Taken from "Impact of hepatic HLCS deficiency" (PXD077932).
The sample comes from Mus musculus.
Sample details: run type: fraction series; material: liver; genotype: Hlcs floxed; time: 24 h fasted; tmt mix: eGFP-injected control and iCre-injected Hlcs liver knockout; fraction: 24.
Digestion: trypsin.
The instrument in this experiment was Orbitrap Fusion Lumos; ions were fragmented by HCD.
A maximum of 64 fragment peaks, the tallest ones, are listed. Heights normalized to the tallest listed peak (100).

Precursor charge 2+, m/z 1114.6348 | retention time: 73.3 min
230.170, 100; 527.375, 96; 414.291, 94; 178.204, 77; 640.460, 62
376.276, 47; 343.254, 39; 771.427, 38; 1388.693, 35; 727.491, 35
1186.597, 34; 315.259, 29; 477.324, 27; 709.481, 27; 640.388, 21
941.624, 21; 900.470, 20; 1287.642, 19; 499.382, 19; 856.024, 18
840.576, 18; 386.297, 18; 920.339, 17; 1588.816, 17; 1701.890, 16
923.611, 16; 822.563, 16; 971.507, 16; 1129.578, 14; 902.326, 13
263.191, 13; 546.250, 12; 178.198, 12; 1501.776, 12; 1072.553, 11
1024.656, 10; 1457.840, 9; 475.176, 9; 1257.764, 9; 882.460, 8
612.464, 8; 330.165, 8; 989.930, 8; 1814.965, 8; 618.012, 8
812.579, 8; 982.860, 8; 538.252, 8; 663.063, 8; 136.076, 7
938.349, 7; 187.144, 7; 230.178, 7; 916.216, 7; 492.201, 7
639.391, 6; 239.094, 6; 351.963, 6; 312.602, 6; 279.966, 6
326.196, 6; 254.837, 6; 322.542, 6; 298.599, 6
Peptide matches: {"(tmt)-LALLSLTTGGTAEMYTK(tmt)": "99%"}
Modifications: a TMT 6/10/11-plex tag on the N-terminus and a TMT 6/10/11-plex tag on K17; Molecular formula: C94[13C]8H172N20[15N]2O30S; Theoretical neutral mass: 2227.2540 Da; Matched intensity: 76%; Bond coverage: 16 of 16; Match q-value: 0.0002
Annotated peaks:
y1	376.276
y2	477.324
y3	640.388
y4	771.427
y5	900.470
y6	971.507
y7	1072.553
y8	1129.578
y9	1186.597
y10	1287.642
y11	1388.693
y12	1501.776
y13	1588.816
y14	1701.890
y15	1814.965
b1	343.254
b2	414.291
b3	527.375
b4	640.460
b5	727.491
b6	840.576
b7	941.624
b11	1257.764
b13	1457.840
y5-H2O	882.460
b5-H2O	709.481
b6-H2O	822.563
b7-H2O	923.611
b8-H2O	1024.656
a1	315.259
a2	386.297
a3	499.382
a4	612.464
a6	812.579
imm(Y)	136.076
intact tag	230.170